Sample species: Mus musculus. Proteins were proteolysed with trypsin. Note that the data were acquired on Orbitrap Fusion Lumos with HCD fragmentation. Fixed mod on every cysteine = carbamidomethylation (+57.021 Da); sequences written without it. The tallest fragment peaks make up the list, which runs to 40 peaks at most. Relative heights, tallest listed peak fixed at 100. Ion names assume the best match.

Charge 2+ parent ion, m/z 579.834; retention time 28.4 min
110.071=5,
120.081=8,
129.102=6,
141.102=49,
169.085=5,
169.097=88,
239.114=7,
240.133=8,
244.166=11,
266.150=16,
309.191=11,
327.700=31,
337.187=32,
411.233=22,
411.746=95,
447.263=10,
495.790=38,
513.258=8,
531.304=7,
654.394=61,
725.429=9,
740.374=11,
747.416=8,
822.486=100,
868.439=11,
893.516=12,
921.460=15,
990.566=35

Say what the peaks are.
mz,ion
244.166,y2 +PK
654.394,y5 +PAK(gg)
327.700,y5++
725.429,y6 +A
822.486,y7 +P
411.746,y7++
893.516,y8 +A
447.263,y8++
990.566,y9 +P
495.790,y9++
531.304,y10++ +A
169.097,b2 +PA
266.150,b3 +P
337.187,b4 +A
129.102,y1-H2O
141.102,a2
309.191,a4
240.133,internal-APA
411.233,internal-PAK(gg)

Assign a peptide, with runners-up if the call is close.
PAPAPAPAK(gg)PK
Confidence: 98%

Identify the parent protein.
Myosin light chain 1/3, skeletal muscle isoform (Myl1, P05977), residues 18 to 28.

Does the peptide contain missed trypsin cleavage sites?
Missed cleavages: none.

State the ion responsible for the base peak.
The peak at m/z 822.486 is the ion y7, which here means the last 7 residues (PAPAKPK), charge 1+.